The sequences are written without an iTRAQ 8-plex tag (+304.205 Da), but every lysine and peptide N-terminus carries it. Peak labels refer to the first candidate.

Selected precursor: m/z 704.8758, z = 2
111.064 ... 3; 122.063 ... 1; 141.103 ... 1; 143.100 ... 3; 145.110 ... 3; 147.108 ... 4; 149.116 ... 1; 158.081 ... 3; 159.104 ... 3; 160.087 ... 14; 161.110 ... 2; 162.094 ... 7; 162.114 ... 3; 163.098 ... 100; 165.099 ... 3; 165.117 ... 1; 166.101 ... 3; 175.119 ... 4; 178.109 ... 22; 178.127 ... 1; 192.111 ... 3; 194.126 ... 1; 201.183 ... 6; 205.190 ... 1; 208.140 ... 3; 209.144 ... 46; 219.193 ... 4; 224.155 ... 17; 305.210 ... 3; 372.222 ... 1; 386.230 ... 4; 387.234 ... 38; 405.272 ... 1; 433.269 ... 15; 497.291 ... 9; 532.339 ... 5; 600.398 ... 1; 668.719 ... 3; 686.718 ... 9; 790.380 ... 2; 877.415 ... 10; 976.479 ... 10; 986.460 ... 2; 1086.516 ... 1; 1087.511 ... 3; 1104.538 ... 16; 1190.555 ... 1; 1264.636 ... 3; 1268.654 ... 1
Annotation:
| m/z | ion |
|---|---|
| 175.119 | y1 +R |
| 790.380 | y8 |
| 877.415 | y9 +S |
| 976.479 | y10 +V |
| 433.269 | b1 +Q |
| 532.339 | b2 +V |
| 405.272 | a1 |
| 305.210 | tag ion |
Rank 1: QVSGGTNQTGR (confidence 90%)
Mods: only the fixed ones
Molecular formula: C49[13C]7H97N20[15N]O21
Bond coverage: 4 of 10
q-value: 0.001
Protein: Glutamate receptor (GRIN2A, A0A3Q1GU73)
Observed mass: 1407.737 Da
Order not shown by the fragments: G4-G10

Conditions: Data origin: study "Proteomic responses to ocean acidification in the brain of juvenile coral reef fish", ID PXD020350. The sample was prepared from Acanthochromis polyacanthus. Sample conditions: material: whole brain; time: juvenile, 5 weeks old; extract: protein, tryptic peptides, SCX fractionated; mixed channels: control and elevated CO2 (short-term, long-term, inter-generational) for sensitive and tolerant parental phenotypes. Digestion enzyme: trypsin. Recorded on Q Exactive HF.